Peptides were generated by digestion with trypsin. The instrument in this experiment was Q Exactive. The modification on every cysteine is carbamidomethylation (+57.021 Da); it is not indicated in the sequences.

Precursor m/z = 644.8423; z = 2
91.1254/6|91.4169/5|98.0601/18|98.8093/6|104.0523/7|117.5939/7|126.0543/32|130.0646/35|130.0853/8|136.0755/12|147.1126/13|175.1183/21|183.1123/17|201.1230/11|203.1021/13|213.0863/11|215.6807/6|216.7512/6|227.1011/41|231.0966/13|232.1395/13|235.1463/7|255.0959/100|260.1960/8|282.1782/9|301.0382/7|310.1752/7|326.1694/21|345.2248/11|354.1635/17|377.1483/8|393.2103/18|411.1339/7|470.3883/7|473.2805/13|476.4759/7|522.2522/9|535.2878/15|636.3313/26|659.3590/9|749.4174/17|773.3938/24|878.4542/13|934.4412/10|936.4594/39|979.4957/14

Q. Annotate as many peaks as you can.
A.
104.0523,imm M
130.0853,y(1)-NH3
147.1126,y(1)
183.1123,a(2)
260.1960,y(2)
282.1782,a(3)
310.1752,b(3)
377.1483,internal TGSM
393.2103,b(4)-H2O
522.2522,b(5)-H2O
535.2878,y(5)
636.3313,y(6)
749.4174,y(7)
878.4542,y(8)
979.4957,y(9)

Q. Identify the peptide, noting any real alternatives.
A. [Gln->pyro-Glu]-QVVTELTGSMIK (0.99)